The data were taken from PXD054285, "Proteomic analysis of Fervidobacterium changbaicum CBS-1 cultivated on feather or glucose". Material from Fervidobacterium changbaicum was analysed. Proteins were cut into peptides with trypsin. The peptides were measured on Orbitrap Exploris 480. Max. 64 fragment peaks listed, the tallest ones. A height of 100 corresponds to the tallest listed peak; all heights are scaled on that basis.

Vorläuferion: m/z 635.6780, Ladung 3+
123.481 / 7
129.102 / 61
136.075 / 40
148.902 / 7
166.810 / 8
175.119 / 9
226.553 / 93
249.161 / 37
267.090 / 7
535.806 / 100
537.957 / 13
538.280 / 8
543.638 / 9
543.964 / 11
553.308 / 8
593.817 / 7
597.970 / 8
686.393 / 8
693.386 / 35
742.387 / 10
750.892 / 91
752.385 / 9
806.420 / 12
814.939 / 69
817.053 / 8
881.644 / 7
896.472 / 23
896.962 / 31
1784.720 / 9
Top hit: LYKDSIDLRDNNIGIR
Probability correct: 90%
Other possibilities: none in contention
Mods: none | Formula: C82H137N25O27 | Precursor error: +0.3 ppm | Bond coverage: 6 of 15 | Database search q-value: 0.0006 | From protein: Uncharacterized protein (CBS1_04960, A0ABX5QRW9)
Labelled peaks: 175.119 [y1], 686.393 [y6], 535.806 [y9 2+], 750.892 [y13 2+], 814.939 [y14 2+], 896.472 [y15 2+], 806.420 [y14-NH3 2+], 249.161 [a2], 136.075 [Imm-Y]